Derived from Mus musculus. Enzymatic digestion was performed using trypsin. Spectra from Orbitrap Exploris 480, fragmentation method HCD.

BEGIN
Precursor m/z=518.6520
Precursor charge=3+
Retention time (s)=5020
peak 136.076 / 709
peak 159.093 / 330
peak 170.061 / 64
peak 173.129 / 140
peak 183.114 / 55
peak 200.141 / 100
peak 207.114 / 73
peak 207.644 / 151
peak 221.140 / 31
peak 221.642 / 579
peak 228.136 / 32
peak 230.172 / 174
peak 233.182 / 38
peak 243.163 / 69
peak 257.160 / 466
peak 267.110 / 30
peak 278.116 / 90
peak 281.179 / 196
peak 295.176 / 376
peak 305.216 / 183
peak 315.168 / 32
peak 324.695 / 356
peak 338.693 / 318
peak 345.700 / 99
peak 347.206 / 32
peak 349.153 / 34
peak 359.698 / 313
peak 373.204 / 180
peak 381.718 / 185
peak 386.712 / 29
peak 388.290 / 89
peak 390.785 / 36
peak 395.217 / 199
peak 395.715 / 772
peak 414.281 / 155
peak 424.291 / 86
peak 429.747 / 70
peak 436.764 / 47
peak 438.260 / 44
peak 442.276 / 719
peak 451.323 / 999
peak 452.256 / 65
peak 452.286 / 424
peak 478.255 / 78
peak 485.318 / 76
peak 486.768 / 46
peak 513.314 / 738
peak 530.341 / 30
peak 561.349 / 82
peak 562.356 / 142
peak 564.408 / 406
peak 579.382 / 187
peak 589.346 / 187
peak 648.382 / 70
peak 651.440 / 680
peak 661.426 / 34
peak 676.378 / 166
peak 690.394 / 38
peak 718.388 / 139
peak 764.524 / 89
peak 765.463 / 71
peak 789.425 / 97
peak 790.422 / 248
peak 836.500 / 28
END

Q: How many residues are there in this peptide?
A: Peptide length = 8 residues.

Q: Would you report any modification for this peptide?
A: Yes. The peptide carries the following: a TMTpro tag on the N-terminus and a TMTpro tag on K8.

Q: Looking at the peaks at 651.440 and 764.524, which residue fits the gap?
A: It works out to 113.084, which fits leucine or isoleucine (L/I) (residue mass 113.084).

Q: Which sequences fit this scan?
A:
#1 (+304.21)-HAYNISLK(+304.21), 0.99

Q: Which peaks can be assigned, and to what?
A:
| m/z | ion |
|---|---|
| 136.076 | Imm-Y |
| 200.141 | internal NI-CO |
| 221.642 | b1^2 |
| 228.136 | internal NI |
| 257.160 | b2^2 |
| 278.116 | internal YN |
| 305.216 | cleaved tag |
| 315.168 | internal NIS |
| 338.693 | b3^2 |
| 349.153 | internal AYN |
| 386.712 | b4-H2O^2 |
| 395.715 | b4^2 |
| 414.281 | a1 |
| 442.276 | b1 |
| 451.323 | y1 |
| 452.256 | b5^2 |
| 485.318 | a2 |
| 486.768 | b6-H2O^2 |
| 513.314 | b2 |
| 564.408 | y2 |
| 648.382 | a3 |
| 651.440 | y3 |
| 676.378 | b3 |
| 764.524 | y4 |
| 790.422 | b4 |
Another precursor seems to contribute: (+304.21)-FHEAWQK(+304.21) (3+), giving y2 579.382, b2 589.346, b3 718.388, y3 765.463, b4 789.425, y4 836.500